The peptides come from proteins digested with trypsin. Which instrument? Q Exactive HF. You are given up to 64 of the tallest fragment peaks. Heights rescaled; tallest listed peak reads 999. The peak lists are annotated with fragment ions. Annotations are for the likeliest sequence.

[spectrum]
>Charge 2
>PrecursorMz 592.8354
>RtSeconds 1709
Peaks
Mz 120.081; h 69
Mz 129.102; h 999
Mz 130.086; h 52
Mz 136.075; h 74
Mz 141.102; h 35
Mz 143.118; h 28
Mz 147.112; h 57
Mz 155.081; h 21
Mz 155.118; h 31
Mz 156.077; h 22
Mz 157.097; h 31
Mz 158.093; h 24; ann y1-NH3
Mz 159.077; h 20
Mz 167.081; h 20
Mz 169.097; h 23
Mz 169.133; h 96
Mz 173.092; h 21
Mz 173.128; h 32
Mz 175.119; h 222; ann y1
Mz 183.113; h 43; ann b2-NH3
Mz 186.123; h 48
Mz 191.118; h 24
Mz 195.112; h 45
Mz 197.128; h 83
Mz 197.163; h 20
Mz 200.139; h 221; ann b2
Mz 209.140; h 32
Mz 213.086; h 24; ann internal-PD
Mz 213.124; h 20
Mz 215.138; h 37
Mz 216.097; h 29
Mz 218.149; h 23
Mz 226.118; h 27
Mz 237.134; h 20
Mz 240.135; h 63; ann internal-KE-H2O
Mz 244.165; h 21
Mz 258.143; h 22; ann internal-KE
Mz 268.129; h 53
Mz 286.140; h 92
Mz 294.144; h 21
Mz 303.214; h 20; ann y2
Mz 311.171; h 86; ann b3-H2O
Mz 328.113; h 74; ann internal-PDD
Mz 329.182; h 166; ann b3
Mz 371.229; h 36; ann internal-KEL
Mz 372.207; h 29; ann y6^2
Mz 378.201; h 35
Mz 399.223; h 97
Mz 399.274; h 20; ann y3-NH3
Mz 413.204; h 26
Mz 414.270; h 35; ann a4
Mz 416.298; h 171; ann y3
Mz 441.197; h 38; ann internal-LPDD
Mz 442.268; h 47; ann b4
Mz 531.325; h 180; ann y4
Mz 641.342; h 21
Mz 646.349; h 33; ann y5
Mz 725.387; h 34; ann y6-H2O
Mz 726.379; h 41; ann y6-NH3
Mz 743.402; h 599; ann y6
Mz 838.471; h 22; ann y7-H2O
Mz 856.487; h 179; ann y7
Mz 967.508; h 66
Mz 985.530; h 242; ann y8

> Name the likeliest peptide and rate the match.
AKELPDDLKR (99%)

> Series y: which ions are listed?
y1, y2, y3, y4, y5, y6, y7 and y8.

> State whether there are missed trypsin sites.
Yes; the enzyme missed 2, after K2 and K9.

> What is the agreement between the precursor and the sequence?
The error is +0.1 ppm, given a calculated m/z of 592.8353.

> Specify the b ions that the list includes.
b2, b3 and b4.